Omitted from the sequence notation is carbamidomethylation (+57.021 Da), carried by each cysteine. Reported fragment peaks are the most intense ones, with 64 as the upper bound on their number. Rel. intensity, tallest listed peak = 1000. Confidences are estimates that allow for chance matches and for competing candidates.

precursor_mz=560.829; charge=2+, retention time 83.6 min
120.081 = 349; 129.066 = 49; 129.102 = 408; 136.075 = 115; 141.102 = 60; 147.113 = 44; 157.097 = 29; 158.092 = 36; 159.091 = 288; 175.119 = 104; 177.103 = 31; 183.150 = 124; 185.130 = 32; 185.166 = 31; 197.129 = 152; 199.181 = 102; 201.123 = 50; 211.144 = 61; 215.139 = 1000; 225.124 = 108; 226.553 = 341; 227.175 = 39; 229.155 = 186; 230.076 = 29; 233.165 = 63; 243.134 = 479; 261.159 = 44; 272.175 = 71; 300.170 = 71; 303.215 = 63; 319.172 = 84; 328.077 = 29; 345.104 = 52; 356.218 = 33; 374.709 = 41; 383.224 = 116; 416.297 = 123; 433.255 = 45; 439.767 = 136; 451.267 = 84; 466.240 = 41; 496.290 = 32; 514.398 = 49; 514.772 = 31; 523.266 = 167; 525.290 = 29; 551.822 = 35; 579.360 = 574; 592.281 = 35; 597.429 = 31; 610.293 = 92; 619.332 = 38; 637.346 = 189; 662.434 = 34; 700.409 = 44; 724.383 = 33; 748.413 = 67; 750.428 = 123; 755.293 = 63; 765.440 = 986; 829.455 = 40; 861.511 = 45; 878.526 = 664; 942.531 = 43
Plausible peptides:
- EIIWYLRK, uncertain
- EIIWYIRK, uncertain
Observed mass: 1119.643 Da
Fragment matches, taking the likeliest candidate:
120.081 = 349 [?]; 129.066 = 49 [?]; 129.102 = 408 [y_1-H2O]; 136.075 = 115 [imm. Y]; 141.102 = 60 [?]; 147.113 = 44 [y_1]; 157.097 = 29 [?]; 158.092 = 36 [?]; 159.091 = 288 [imm. W]; 175.119 = 104 [?]; 177.103 = 31 [?]; 183.150 = 124 [?]; 185.130 = 32 [?]; 185.166 = 31 [?]; 197.129 = 152 [?]; 199.181 = 102 [internal-II-CO]; 201.123 = 50 [?]; 211.144 = 61 [?]; 215.139 = 1000 [a_2]; 225.124 = 108 [b_2-H2O]; 226.553 = 341 [?]; 227.175 = 39 [internal-II]; 229.155 = 186 [?]; 230.076 = 29 [?]; 233.165 = 63 [?]; 243.134 = 479 [b_2]; 261.159 = 44 [?]; 272.175 = 71 [internal-IW-CO]; 300.170 = 71 [internal-IW]; 303.215 = 63 [y_2]; 319.172 = 84 [?]; 328.077 = 29 [?]; 345.104 = 52 [?]; 356.218 = 33 [b_3]; 374.709 = 41 [y_5-NH3++]; 383.224 = 116 [y_5++]; 416.297 = 123 [y_3]; 433.255 = 45 [internal-YLR]; 439.767 = 136 [y_6++]; 451.267 = 84 [?]; 466.240 = 41 [?]; 496.290 = 32 [?]; 514.398 = 49 [?]; 514.772 = 31 [?]; 523.266 = 167 [?]; 525.290 = 29 [?]; 551.822 = 35 [parent-H2O++]; 579.360 = 574 [y_4]; 592.281 = 35 [?]; 597.429 = 31 [?]; 610.293 = 92 [?]; 619.332 = 38 [internal-WYLR]; 637.346 = 189 [?]; 662.434 = 34 [?]; 700.409 = 44 [?]; 724.383 = 33 [?]; 748.413 = 67 [y_5-NH3]; 750.428 = 123 [?]; 755.293 = 63 [?]; 765.440 = 986 [y_5]; 829.455 = 40 [?]; 861.511 = 45 [?]; 878.526 = 664 [y_6]; 942.531 = 43 [?]

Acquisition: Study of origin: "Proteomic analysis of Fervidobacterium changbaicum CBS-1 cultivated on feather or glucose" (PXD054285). The sample was obtained from Fervidobacterium changbaicum. Comparative shotgun proteomics of the thermophilic bacterium Fervidobacterium changbaicum CBS-1 grown anaerobically on chicken feather or glucose as sole carbon source. Cellular proteome and exoproteome were analysed to find enzymes involved in feather keratin degradation. Proteolytic enzyme: trypsin. Note that the instrument was Orbitrap Exploris 480.